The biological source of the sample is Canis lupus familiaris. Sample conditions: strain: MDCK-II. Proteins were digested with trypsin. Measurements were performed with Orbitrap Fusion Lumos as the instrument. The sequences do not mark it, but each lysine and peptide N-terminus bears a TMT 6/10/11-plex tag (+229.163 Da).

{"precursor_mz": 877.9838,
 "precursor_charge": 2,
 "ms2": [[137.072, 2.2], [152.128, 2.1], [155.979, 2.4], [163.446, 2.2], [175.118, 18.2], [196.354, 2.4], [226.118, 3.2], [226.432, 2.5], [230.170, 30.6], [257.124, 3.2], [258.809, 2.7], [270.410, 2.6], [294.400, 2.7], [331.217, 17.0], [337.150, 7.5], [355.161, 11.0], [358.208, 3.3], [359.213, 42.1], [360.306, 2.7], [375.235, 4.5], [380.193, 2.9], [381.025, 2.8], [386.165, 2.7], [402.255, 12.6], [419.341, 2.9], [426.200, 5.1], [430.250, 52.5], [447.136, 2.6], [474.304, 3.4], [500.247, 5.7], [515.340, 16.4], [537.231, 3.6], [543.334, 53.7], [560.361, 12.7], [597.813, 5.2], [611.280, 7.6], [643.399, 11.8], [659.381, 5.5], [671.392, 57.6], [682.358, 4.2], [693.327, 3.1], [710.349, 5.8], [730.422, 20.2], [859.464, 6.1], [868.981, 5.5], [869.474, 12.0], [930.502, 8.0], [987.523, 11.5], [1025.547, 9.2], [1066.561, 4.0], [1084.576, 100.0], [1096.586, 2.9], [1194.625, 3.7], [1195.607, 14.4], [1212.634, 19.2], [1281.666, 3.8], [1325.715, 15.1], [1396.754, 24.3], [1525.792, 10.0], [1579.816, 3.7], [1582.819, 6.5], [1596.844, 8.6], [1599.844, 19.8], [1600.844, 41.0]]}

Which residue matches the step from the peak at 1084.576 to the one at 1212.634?
A residue mass of 128.059, that of glutamine (Q), matches the observed gap of 128.058.

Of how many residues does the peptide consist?
Residues: 15.

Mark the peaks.
y1 +R (175.118), y3 +SL (375.235), y4 +V (474.304), y6 +GQ (659.381), y7 +A (730.422), y8 +E (859.464), y9 +A (930.502), y10 +G (987.523), y11 +P (1084.576), y12 +Q (1212.634), y13 +L (1325.715), y14 +A (1396.754), b1 +E (359.213), b2 +A (430.250), b3 +L (543.334), b4 +Q (671.392), b8 (1025.547), b9 +A (1096.586), b11 +GQ (1281.666), y3-NH3 (358.208), y11-H2O (1066.561), y12-H2O (1194.625), y12-NH3 (1195.607), y12-H2O^2+ (597.813), a1 (331.217), a2 (402.255), a3 (515.340), a4 (643.399), parent-H2O^2+ (868.981), parent-NH3^2+ (869.474), internal QP (226.118), internal AGQ (257.124), internal PGAE (355.161), internal EAGQ (386.165), internal PGAEA (426.200), tag ion (230.170)

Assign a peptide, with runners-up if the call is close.
EALQPGAEAGQVSLR 0.99

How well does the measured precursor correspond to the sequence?
The calculated m/z is 877.9836, so the error is +0.3 ppm.

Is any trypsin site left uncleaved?
None present.